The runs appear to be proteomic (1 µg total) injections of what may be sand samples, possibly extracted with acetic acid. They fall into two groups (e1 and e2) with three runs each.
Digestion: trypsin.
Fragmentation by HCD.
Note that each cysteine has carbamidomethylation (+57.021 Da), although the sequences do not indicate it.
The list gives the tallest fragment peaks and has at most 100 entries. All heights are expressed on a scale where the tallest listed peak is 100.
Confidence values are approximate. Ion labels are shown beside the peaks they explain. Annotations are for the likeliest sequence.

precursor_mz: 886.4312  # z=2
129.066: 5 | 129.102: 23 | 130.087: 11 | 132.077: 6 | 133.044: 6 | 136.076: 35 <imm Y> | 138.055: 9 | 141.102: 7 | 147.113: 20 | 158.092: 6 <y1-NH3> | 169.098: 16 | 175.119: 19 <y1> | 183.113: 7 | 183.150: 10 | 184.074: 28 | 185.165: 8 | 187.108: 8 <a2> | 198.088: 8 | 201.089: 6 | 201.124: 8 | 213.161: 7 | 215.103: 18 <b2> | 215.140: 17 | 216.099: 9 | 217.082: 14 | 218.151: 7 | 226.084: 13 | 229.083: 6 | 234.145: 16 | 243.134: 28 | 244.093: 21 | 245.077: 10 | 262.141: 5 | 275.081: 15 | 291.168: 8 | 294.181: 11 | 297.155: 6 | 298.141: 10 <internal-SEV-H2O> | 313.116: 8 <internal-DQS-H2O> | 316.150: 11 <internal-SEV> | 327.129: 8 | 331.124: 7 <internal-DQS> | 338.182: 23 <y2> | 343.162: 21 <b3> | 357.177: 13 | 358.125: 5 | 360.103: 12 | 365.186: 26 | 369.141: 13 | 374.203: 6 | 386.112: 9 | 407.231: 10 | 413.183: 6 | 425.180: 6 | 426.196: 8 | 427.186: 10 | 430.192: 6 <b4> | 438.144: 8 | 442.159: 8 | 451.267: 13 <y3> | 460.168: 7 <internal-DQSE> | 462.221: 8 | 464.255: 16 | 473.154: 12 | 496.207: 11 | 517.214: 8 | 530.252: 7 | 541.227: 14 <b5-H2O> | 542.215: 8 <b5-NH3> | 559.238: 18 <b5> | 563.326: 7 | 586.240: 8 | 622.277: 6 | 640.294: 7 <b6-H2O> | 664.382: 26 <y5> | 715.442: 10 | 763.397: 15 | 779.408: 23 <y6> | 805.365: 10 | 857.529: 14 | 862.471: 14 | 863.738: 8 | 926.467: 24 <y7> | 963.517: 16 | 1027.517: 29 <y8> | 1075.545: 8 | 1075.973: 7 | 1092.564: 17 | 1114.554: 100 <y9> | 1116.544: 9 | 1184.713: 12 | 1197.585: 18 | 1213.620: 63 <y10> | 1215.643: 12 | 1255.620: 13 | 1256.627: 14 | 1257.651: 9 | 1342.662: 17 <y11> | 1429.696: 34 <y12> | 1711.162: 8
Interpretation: VDQSEVSTFDNVIYR
Certainty: 0.99
Mods: none
Calculated monoisotopic mass: 1770.8424 Da
Mass error: +3.0 ppm
Explained intensity: 41%
Cleavages seen: 12 of 14
Precursor neutral mass: 1770.848 Da